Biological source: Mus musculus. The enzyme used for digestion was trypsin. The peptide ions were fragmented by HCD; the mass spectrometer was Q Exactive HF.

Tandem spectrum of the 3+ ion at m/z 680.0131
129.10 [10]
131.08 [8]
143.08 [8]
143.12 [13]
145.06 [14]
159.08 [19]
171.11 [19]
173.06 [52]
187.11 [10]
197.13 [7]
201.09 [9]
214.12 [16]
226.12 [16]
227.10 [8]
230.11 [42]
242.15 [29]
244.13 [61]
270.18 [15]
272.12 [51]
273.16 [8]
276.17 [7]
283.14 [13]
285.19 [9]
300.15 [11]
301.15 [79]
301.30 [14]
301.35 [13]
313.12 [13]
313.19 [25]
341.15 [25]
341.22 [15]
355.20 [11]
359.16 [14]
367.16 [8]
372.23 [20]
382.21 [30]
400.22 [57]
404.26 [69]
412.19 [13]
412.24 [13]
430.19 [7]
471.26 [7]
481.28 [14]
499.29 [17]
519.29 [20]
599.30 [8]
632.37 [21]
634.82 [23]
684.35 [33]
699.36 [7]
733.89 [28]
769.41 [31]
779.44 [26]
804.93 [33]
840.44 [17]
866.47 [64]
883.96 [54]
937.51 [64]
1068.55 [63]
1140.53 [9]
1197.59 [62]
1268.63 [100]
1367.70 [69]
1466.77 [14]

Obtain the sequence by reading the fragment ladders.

Precursor m/z 680.0131, charge 3+, neutral mass 2037.017 Da.

y ladder (C-terminus first), start = water + proton (19.018):
y ion 404.26: +385.24 = an unassigned stretch
y ion 519.29: +115.03 = D
y ion 632.37: +113.08 = L/I
y ion 779.44: +147.07 = F
y ion 866.47: +87.03 = S
y ion 937.51: +71.04 = A
y ion 1068.55: +131.04 = M
y ion 1197.59: +129.04 = E
y ion 1268.63: +71.04 = A
y ion 1367.70: +99.07 = V
y ion 1466.77: +99.07 = V
Last y ion to whole peptide (MH+): 571.25 = an unassigned stretch

Start at 1.007 (a proton) and follow the b series from the N-terminus:
b2 173.06: +172.05 = a gap that could be D + G
b3 272.12: +99.06 = V
b4 359.16: +87.04 = S
b5 430.19: +71.03 = A

Given the precursor mass, the b ion at 430.19 and the y ion at 1466.77 break bonds that are 142.07 apart: tentatively A + A

Reading, N- to C-terminus: <gap 172.05>VSA<gap 142.07>VVAEMASFLD<gap 385.24> (unresolved stretches are given as masses). L = Leu or Ile.

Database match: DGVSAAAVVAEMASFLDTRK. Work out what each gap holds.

The gap of 172.05 is DG, calculated 172.048.
The gap of 142.07 is AA, calculated 142.074.
The gap of 385.24 is TRK, calculated 385.244.
The peptide's calculated mass is 2037.020 Da.

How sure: firm, 99%
Marked peaks:
129.10: y1-H2O
131.08: internal SA-CO
143.08: internal AA
143.12: internal AV-CO
145.06: a2
159.08: internal SA
171.11: internal AV
173.06: b2
187.11: internal VS
201.09: internal AE
214.12: internal AAA
230.11: internal SAA
242.15: internal AAV
244.13: a3
270.18: internal AVV
272.12: b3
300.15: internal VAE
301.15: internal SAAA
313.19: internal AAAV
341.15: b4-H2O
341.22: internal AAVV
359.16: b4
404.26: y3
430.19: b5
519.29: y4
599.30: y10 2+
632.37: y5
634.82: y11 2+
684.35: y12 2+
733.89: y13 2+
769.41: y14 2+
779.44: y6
804.93: y15 2+
840.44: y16 2+
866.47: y7
883.96: y17 2+
937.51: y8
1068.55: y9
1197.59: y10
1268.63: y11
1367.70: y12
1466.77: y13